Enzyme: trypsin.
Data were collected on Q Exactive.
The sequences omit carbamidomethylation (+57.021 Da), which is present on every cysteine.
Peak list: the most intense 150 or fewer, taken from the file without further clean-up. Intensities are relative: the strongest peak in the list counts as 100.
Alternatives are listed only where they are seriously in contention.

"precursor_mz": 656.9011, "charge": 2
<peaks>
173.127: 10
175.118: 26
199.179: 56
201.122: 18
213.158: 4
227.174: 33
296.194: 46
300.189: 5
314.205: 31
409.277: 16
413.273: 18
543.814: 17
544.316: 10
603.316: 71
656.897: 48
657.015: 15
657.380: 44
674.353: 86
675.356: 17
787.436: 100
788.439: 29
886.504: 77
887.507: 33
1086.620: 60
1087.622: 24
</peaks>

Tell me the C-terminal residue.
Arginine, R.

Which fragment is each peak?
175.12 (y1); 603.32 (y6); 674.35 (y7); 787.44 (y8); 886.50 (y9); 1086.62 (y11); 543.81 (y11^2); 227.17 (b2); 314.21 (b3); 296.19 (b3-H2O); 409.28 (b4-H2O); 199.18 (a2); 656.90 (p^2); 173.13 (internal LS-CO); 201.12 (internal LS); 213.16 (internal IV); 300.19 (internal SIV); 413.27 (internal LSIV); 544.32 (y11^2 isotope); 675.36 (y7 isotope); 788.44 (y8 isotope); 887.51 (y9 isotope); 1087.62 (y11 isotope)

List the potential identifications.
ILSIVLAGGEGKR
Estimated confidence: high
Close rivals: none

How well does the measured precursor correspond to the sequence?
With a calculated m/z of 656.9010, the error comes to +0.2 ppm.